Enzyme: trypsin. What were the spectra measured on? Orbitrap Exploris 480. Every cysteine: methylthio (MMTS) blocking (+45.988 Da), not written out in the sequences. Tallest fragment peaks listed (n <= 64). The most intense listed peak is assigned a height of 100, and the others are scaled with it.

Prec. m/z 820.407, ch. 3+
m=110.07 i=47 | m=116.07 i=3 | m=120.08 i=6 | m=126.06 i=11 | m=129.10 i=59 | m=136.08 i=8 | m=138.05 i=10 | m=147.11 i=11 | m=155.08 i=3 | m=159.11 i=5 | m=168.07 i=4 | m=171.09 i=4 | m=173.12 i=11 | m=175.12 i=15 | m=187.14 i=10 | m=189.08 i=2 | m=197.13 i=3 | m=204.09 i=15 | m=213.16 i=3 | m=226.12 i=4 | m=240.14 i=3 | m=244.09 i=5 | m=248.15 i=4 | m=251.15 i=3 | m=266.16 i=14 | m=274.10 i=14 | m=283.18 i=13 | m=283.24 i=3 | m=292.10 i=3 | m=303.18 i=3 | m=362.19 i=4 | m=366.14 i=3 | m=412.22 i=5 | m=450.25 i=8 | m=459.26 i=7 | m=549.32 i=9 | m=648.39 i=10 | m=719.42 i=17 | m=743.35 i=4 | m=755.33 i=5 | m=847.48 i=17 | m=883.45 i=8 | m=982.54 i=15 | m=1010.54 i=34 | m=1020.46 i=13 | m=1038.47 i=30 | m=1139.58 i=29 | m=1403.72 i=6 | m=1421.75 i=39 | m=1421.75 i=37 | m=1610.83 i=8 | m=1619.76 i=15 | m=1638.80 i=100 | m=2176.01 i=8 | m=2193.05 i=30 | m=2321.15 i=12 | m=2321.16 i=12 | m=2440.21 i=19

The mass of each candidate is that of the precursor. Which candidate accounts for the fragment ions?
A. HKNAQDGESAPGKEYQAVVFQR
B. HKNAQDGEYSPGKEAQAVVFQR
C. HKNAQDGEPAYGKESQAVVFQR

Choice A, HKNAQDGESAPGKEYQAVVFQR. Matching b and y ions: 12 for A, 8 for B and 8 for C.

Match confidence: 0.99
Fragment assignments:
303.18	y2+
450.25	y3+
549.32	y4+
648.39	y5+
719.42	y6+
847.48	y7+
1010.54	y8+
1139.58	y9+
1421.75	y12+
883.45	y16++
266.16	b2+
1038.47	b10+
1403.72	y12-H2O+
2176.01	y20-H2O+
248.15	b2-H2O+
362.19	b3-H2O+
1020.46	b10-H2O+
226.12	int(APG)
283.18	int(PGK)
412.22	int(PGKE)
110.07	imm(H)
120.08	imm(F)
136.08	imm(Y)